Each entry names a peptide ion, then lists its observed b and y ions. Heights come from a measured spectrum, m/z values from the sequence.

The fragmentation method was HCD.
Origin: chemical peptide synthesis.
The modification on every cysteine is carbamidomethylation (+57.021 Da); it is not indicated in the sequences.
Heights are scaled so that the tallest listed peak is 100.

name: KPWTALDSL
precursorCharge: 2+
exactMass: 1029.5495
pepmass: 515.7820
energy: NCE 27
masses: [132.102,219.134,226.155,334.161,349.205,406.719,412.234,447.245,450.235,513.282,518.282,584.319,697.403,805.409,812.430,899.462]
heights: [58,77,13,8,2,7,14,2,11,10,1,38,58,2,100,79]
ion: ["y1","y2","b2","y3","b6 2+","b7 2+","b3","y4","b8 2+","b4","y5","b5","b6","y7","b7","b8"]

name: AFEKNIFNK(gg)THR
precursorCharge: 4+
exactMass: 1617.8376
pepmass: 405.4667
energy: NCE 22
masses: [175.119,219.113,306.163,312.178,328.185,343.858,385.207,413.226,424.570,458.741,467.585,476.250,515.283,516.607,572.305,590.293,636.352,655.363,700.873,703.377,769.406,916.475]
heights: [4,10,2,5,4,2,26,10,8,47,62,3,8,100,16,10,9,3,3,7,3,1]
ion: ["y1","b2","y6 3+","y2","y4 2+","y7 3+","y5 2+","y3","y9 3+","y6 2+","y10 3+","b4","y7 2+","y11 3+","y8 2+","b5","y9 2+","y4","y10 2+","b6","y5","y6"]

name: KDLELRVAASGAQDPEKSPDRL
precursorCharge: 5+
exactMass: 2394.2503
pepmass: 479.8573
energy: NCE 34
masses: [132.102,244.129,250.645,288.203,314.507,357.213,358.208,378.224,403.230,422.730,427.758,463.277,471.256,486.256,498.795,500.283,528.770,542.311,570.822,587.315,592.799,599.340,606.341,628.318,656.828,670.370,700.344,715.410,727.884,755.441,844.452,925.547,941.505,996.584,1140.637]
heights: [24,7,8,15,14,4,6,7,6,5,7,21,100,4,20,39,25,12,49,43,9,3,19,7,9,3,2,24,2,1,9,2,8,2,2]
ion: ["y1","b2","y4 2+","y2","y8 3+","b3","y6 2+","b6 2+","y3","y7 2+","b7 2+","b8 2+","y8 2+","b4","b9 2+","y4","y9 2+","b10 2+","b11 2+","y5","y10 2+","b5","b12 2+","y11 2+","y12 2+","b13 2+","y13 2+","y6","b14 2+","b6","y7","b8","y8","b9","b11"]

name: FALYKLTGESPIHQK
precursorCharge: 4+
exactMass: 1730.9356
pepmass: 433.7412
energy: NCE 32
masses: [147.113,206.619,219.113,275.171,311.687,332.197,355.203,412.230,413.235,448.235,467.589,498.759,505.284,512.279,525.314,555.301,555.795,619.349,622.367,700.880,709.399,838.442,895.463,996.511,1109.595,1110.583]
heights: [15,3,63,34,54,11,30,89,22,10,7,17,3,2,31,11,8,26,100,22,49,9,27,34,18,16]
ion: ["y1","y3 2+","b2","y2","y5 2+","b3","y6 2+","y3","y11 3+","y8 2+","y12 3+","y9 2+","y13 3+","b9 2+","y4","y10 2+","b10 2+","y11 2+","y5","y12 2+","y6","y7","y8","y9","y10","b10"]